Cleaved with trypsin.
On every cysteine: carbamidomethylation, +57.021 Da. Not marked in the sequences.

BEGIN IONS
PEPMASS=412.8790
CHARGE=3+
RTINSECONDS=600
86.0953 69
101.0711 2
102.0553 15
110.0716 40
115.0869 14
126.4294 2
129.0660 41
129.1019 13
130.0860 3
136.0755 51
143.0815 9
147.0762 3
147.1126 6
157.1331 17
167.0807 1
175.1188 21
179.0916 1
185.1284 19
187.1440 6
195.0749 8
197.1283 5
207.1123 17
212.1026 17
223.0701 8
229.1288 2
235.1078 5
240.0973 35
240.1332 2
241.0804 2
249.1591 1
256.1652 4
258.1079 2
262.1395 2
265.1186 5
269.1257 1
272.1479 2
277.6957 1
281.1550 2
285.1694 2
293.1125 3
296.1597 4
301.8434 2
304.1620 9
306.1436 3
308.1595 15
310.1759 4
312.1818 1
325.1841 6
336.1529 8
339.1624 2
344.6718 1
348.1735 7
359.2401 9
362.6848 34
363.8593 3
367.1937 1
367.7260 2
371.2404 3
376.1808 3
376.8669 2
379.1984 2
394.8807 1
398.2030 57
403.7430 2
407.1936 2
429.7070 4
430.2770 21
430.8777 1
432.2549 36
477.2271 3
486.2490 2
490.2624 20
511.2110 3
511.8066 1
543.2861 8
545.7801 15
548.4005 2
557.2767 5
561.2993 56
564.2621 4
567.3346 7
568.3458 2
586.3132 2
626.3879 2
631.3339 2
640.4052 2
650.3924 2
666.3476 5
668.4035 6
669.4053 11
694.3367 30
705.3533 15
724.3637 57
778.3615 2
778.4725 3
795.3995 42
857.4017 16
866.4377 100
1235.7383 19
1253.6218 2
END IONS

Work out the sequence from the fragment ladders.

The precursor is at m/z 412.8790, its charge is 3+, and its neutral mass is 1235.615 Da.

y ions in order from the C-terminus, measured from water plus a proton (19.018):
y1 175.1188: +156.1010 = R
y2 304.1620: +129.0432 = E
y3 432.2549: +128.0929 = K
y4 561.2993: +129.0444 = E
y5 724.3637: +163.0644 = Y
y6 795.3995: +71.0358 = A
y7 866.4377: +71.0382 = A
Step from the final y ion to the whole peptide (MH+): 370.18 = an unresolved gap

Sequence with mass gaps: [370.18 Da]AAYEKER.

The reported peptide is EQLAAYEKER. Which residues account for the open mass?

Gap 370.18 -> EQL (370.185)
Peptide mass: 1235.615 Da (calculated).

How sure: 0.99
Peak assignments:
- 86.0953: L/I immonium
- 101.0711: Q immonium
- 102.0553: a1+
- 115.0869: int(AA-CO)
- 136.0755: Y immonium
- 143.0815: int(AA)
- 157.1331: int(LA-CO)
- 175.1188: y1+
- 185.1284: int(LA)
- 207.1123: int(AY-CO)
- 235.1078: int(AY)
- 240.0973: b2-H2O+
- 241.0804: b2-NH3+
- 256.1652: int(LAA)
- 258.1079: b2+
- 265.1186: int(YE-CO)
- 272.1479: y4-H2O++
- 281.1550: y4++
- 293.1125: int(YE)
- 304.1620: y2+
- 306.1436: int(AAY)
- 362.6848: y5++
- 398.2030: y6++
- 432.2549: y3+
- 490.2624: y8++
- 543.2861: y4-H2O+
- 545.7801: y9-NH3++
- 561.2993: y4+
- 724.3637: y5+
- 795.3995: y6+
- 866.4377: y7+
Another precursor seems to contribute: RQNASHYLLSTNDK/4 at m/z 412.46, with y1+ 147.1126, y2+ 262.1395, b2+ 285.1694, y3+ 376.1808, y4+ 477.2271, b5+ 557.2767, y5+ 564.2621, b6+ 694.3367, b7+ 857.4017